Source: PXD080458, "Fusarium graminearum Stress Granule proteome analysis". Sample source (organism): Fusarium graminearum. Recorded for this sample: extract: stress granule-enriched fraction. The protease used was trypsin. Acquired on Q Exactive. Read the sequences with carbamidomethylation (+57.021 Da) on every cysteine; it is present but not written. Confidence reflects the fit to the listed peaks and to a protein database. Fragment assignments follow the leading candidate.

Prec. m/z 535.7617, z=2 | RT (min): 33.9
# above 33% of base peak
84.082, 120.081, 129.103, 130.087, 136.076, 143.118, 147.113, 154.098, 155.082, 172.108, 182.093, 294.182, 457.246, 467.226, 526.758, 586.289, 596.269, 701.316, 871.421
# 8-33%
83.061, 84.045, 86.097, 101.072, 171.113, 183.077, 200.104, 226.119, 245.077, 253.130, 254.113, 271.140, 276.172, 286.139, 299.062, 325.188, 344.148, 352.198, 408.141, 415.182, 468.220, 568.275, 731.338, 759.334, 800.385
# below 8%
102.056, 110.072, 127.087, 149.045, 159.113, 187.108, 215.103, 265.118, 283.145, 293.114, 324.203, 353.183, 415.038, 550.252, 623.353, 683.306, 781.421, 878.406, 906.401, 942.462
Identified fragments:
147.113	y1 +K
294.182	y2 +F
457.246	y3 +Y
586.289	y4 +E
701.316	y5 +D
800.385	y6 +V
871.421	y7 +A
942.462	y8 +A
200.104	b2 +QA
271.140	b3 +A
129.103	y1-H2O
130.087	y1-NH3
276.172	y2-H2O
568.275	y4-H2O
683.306	y5-H2O
182.093	b2-H2O
183.077	b2-NH3
253.130	b3-H2O
254.113	b3-NH3
352.198	b4-H2O
353.183	b4-NH3
467.226	b5-H2O
596.269	b6-H2O
759.334	b7-H2O
906.401	b8-H2O
101.072	a1
172.108	a2
526.758	precursor-H2O++
143.118	int AV-CO
171.113	int AV
187.108	int VD-CO
215.103	int VD
245.077	int DE
265.118	int EY-CO
286.139	int AVD
293.114	int EY
344.148	int VDE
408.141	int DEY
415.182	int AVDE
84.045	immonium E-H2O
84.082	immonium K-NH3
102.056	immonium E
120.081	immonium F
136.076	immonium Y
Peptide call: QAAVDEYFK [very high]
PTMs: none
Molecular formula: C49H71N11O16
Calculated monoisotopic mass: 1069.5080 Da
Precursor mass error: +0.8 ppm
Intensity explained: 84%
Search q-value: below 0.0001
Source protein: Sterol 24-C-methyltransferase ERG6A (FG02783.1, I1RGC4)
Residues: 47-55
Protein's organism: Gibberella zeae